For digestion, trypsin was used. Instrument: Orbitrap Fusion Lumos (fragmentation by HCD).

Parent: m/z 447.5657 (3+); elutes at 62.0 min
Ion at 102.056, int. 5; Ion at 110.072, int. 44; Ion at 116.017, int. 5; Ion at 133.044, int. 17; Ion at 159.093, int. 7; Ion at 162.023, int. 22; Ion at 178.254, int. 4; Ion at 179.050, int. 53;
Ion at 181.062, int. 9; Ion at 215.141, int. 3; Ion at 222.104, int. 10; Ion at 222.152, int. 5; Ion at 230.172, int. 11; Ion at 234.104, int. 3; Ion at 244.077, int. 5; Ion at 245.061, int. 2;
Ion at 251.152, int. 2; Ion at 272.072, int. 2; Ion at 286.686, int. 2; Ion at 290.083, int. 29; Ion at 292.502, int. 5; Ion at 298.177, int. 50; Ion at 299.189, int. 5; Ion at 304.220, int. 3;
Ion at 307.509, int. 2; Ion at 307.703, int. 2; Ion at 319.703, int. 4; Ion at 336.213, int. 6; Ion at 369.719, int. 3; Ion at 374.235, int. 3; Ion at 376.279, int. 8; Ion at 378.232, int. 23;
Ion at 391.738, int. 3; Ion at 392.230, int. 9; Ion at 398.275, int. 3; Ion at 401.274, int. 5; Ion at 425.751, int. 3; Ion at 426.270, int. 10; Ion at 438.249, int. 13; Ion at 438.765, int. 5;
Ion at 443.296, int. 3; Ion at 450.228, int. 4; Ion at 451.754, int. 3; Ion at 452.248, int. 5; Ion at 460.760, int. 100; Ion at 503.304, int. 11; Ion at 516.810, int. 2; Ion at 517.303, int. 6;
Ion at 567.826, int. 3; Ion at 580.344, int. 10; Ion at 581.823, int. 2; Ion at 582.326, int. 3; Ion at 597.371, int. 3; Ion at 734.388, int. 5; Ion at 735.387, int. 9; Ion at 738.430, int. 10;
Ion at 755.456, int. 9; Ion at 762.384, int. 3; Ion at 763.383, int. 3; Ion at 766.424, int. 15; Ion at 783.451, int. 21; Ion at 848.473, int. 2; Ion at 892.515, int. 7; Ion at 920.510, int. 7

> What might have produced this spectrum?
- (tmt)-GRPGWHIEC(cam): 99%

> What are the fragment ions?
102.056: imm(E); 110.072: imm(H); 133.044: imm(C(cam)); 159.093: imm(W); 179.050: y1+; 222.152: b2++; 230.172: whole tag; 251.152: int(HI); 290.083: y2-H2O+; 299.189: b4++; 392.230: b5++; 426.270: b2-NH3+; 443.296: b2+; 451.754: b6-H2O++; 452.248: b6-NH3++; 460.760: b6++; 517.303: b7++; 580.344: b4-NH3+; 581.823: b8++; 582.326: b8++ 13C; 597.371: b4+; 755.456: a5+; 766.424: b5-NH3+; 783.451: b5+; 892.515: a6+; 920.510: b6+

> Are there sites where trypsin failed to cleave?
There are none.

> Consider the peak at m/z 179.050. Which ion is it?
The identity of the m/z 179.050 peak is y1+: the last residue (C), charge 1+.